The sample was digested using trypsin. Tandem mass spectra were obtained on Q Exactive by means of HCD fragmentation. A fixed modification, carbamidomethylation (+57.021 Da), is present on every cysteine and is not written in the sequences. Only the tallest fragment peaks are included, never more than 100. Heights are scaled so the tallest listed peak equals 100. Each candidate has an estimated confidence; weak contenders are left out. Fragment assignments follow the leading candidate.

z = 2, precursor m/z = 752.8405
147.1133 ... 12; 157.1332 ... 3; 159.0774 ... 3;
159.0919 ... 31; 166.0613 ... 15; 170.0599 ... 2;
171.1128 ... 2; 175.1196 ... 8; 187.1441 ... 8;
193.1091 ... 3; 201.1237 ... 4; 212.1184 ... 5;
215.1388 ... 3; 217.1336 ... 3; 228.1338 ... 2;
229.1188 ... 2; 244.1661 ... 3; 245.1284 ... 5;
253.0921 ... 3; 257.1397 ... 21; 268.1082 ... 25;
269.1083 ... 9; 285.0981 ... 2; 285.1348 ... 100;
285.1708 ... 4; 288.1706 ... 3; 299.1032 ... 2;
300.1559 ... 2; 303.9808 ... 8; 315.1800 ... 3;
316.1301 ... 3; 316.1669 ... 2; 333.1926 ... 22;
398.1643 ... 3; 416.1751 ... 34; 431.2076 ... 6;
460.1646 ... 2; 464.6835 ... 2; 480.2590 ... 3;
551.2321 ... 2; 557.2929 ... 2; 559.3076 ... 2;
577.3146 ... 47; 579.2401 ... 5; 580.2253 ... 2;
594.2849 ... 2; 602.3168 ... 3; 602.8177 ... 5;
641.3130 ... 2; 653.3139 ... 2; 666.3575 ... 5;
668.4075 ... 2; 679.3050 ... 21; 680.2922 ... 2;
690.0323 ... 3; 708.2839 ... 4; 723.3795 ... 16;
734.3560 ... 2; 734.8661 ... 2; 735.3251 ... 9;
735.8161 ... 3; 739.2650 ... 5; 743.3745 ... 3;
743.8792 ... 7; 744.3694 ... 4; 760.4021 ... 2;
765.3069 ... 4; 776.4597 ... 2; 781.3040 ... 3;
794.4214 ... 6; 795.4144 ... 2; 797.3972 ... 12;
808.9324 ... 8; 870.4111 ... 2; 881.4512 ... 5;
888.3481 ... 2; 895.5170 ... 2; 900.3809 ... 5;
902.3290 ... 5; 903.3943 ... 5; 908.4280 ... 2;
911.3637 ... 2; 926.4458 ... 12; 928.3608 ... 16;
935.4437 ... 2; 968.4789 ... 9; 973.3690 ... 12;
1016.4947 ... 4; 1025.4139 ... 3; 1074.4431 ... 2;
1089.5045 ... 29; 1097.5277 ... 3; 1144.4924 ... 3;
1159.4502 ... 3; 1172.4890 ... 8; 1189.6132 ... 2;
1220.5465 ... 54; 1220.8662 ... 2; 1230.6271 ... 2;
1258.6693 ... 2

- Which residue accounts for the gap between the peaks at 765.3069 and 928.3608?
  The spacing of 163.0539 matches tyrosine (Y), whose residue mass is 163.0633.

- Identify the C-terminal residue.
  Lysine, K.

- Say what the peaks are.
  - y1 +K, 147.1133
- y2 +W, 333.1926
- y3 +F, 480.2590
- y4 +P, 577.3146
- y6 +GY, 797.3972
- y7 +E, 926.4458
- y8 +Y, 1089.5045
- y9 +M, 1220.5465
- y10^2 +H, 679.3050
- b2 +FH, 285.1348
- b3 +M, 416.1751
- b4 +Y, 579.2401
- b5 +E, 708.2839
- b6 +G, 765.3069
- b7 +Y, 928.3608
- b7^2, 464.6835
- b8 +P, 1025.4139
- b9 +F, 1172.4890
- y2-H2O, 315.1800
- y2-NH3, 316.1669
- y4-H2O, 559.3076
- y7-H2O, 908.4280
- b3-H2O, 398.1643
- a2, 257.1397
- a9, 1144.4924
- int(PF-CO), 217.1336
- int(PF), 245.1284
- int(HM), 269.1083
- int(PFW), 431.2076
- Imm-W, 159.0919

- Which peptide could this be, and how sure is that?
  {"FHMYEGYPFWK": 0.99}

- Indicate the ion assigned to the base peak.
  That's b2 at m/z 285.1348, in other words the first 2 residues (FH), charge 1+.

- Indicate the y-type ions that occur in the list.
  y1, y2, y3, y4, y6, y7, y8, y9 and y10.